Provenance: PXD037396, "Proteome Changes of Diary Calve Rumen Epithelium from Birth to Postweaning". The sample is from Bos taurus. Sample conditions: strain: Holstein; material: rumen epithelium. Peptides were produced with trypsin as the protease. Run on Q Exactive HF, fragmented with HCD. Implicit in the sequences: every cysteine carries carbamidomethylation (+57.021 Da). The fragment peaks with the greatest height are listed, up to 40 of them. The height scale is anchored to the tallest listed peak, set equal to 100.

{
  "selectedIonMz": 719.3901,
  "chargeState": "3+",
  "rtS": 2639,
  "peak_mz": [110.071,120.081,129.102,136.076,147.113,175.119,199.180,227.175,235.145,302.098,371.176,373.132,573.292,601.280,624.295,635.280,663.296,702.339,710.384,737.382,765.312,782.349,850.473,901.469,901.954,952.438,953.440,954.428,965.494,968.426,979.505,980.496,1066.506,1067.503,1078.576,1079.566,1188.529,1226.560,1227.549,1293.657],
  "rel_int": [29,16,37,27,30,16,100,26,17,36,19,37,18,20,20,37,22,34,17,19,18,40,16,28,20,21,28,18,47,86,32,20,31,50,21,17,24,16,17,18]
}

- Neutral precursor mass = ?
  In daltons, 2155.148, from (m/z − 1.00728) × 3.

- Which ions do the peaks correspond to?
  110.071 (immonium H), 120.081 (immonium F), 129.102 (y1-H2O), 147.113 (y1), 199.180 (a2), 227.175 (b2), 624.295 (y5), 710.384 (b12++), 737.382 (y6), 850.473 (y7), 901.469 (y15++), 965.494 (y16++), 979.505 (y8), 1078.576 (b9), 1293.657 (y11)

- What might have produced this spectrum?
  * LIKEELHSQVELLNSFEK: 99%
Another precursor seems to contribute: DGEAVWFGCDVGK/2 at m/z 720.31, with 302.098 (b3), 373.132 (b4), 635.280 (y6), 782.349 (y7), 968.426 (y8)